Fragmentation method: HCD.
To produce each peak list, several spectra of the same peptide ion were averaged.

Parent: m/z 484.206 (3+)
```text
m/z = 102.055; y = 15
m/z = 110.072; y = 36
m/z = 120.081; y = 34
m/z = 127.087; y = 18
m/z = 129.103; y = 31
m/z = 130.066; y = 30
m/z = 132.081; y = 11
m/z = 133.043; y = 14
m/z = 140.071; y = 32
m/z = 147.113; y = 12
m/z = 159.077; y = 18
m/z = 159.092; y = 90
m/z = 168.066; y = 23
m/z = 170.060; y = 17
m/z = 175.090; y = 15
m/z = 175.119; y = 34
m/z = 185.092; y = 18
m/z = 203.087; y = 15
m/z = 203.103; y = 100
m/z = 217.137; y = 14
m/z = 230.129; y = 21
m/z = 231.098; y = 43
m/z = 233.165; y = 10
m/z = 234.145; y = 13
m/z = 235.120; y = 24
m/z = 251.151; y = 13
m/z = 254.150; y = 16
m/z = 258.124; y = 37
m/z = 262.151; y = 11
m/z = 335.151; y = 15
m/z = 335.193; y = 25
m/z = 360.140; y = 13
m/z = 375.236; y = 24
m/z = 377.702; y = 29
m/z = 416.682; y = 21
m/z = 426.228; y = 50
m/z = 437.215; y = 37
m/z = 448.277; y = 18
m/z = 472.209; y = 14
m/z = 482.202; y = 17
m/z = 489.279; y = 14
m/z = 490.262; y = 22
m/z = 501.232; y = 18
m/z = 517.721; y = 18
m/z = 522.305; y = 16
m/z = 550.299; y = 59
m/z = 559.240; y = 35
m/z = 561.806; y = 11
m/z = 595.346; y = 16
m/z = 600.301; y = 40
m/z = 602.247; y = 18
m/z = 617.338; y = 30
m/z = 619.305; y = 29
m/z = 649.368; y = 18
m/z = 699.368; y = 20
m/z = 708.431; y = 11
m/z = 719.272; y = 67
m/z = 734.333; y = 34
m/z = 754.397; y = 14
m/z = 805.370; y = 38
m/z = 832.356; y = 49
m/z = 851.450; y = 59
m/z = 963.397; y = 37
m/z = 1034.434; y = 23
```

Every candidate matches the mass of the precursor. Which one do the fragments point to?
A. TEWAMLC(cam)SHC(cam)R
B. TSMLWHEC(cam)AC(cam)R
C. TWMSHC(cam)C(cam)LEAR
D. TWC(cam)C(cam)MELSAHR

A = TEWAMLC(cam)SHC(cam)R.

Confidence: 99%
Fragment annotation: 175.119 = y1, 335.151 = y2, 472.209 = y3, 559.240 = y4, 719.272 = y5, 360.140 = y5^2, 832.356 = y6, 416.682 = y6^2, 963.397 = y7, 482.202 = y7^2, 1034.434 = y8, 517.721 = y8^2, 231.098 = b2, 602.247 = y9-17^2, 203.103 = a2, 102.055 = imm. E, 110.072 = imm. H, 133.043 = imm. C(cam), 159.092 = imm. W